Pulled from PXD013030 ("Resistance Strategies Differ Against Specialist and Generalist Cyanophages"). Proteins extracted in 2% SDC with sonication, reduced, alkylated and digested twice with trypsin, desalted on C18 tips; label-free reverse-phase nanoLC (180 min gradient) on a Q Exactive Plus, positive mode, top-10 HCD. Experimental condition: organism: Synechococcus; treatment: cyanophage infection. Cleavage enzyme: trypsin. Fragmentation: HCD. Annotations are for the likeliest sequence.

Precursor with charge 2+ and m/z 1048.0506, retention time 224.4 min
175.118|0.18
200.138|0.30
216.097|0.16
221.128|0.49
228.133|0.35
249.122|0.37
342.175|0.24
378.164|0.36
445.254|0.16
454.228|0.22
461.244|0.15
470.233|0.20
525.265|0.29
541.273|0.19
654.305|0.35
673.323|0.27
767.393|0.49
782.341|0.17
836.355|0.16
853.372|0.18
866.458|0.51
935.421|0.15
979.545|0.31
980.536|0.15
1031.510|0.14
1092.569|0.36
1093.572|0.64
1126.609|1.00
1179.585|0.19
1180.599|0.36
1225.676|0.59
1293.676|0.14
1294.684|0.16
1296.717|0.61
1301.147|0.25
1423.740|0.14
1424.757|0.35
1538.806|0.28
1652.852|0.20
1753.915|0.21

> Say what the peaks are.
y4: 454.228
y5: 525.265
y6: 654.305
y7: 767.393
y8: 866.458
y9: 979.545
y10: 1126.609
y11: 1225.676
y12: 1296.717
y13: 1424.757
y14: 1538.806
y15: 1652.852
y16: 1753.915
b2: 228.133
b3: 342.175
b7-NH3: 782.341
b8-NH3: 853.372
a2: 200.138
NT internal: 216.097

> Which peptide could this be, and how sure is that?
NLNTNNQAVFIVLEASGYK (0.90)

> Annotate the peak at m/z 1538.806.
Assignment for m/z 1538.806: y14, i.e. the last 14 residues (NQAVFIVLEASGYK), charge 1+.